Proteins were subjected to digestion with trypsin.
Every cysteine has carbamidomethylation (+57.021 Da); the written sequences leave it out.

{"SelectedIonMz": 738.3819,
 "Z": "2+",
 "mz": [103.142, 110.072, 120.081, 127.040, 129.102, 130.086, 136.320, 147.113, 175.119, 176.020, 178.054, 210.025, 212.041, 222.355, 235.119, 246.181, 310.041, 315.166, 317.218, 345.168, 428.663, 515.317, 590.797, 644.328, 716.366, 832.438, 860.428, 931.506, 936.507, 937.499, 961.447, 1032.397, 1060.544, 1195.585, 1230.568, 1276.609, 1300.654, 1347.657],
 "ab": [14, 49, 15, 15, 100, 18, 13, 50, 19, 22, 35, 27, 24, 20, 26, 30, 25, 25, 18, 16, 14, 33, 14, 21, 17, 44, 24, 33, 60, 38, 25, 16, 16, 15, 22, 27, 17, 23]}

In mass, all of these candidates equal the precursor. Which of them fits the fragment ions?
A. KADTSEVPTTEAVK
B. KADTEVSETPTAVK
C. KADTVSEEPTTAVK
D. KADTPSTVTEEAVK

B - KADTEVSETPTAVK. b and y ions matched in the spectrum: 8 for A, 13 for B, 8 for C and 8 for D.

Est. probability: 99%
Peak labels:
| m/z | ion |
|---|---|
| 147.113 | y1 |
| 246.181 | y2 |
| 317.218 | y3 |
| 515.317 | y5 |
| 832.438 | y8 |
| 931.506 | y9 |
| 1060.544 | y10 |
| 1276.609 | y12 |
| 1347.657 | y13 |
| 315.166 | b3 |
| 644.328 | b6 |
| 961.447 | b9 |
| 1230.568 | b12 |
| 129.102 | y1-H2O |
| 130.086 | y1-NH3 |